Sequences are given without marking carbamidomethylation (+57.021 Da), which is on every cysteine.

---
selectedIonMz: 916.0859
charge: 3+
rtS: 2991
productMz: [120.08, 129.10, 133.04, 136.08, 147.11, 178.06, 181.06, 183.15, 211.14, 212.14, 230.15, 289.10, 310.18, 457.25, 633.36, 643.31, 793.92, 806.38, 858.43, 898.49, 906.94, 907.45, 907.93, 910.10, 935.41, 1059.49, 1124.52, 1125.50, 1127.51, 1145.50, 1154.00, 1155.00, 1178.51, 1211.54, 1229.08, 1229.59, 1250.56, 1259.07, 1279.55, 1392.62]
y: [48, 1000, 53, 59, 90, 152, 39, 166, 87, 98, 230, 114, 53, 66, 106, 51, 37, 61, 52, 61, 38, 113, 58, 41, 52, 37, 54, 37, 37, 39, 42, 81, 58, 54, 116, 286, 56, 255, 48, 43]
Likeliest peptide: CQPIEFDSTGNRDYAKDDPLEFK as its M+1 isotope
Chance of being right: 60%
Neutral mass: 2745.236 Da (M+1 peak)
Peak assignments:
  120.08 F immonium
  129.10 y1-H2O
  133.04 a1
  136.08 Y immonium
  147.11 y1
  289.10 b2
  633.36 y5
  1059.49 y18++
  1229.08 y21++
  1229.59 y21++ 13C

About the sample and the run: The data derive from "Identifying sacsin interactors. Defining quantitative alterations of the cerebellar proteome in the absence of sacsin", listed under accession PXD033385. Organisms in this study: Homo sapiens and Mus musculus. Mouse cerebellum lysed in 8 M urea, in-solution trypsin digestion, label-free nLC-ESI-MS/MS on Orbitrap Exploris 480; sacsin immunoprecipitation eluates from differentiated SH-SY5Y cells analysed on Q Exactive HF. The proteins were cleaved with trypsin. Spectra were acquired by HCD fragmentation.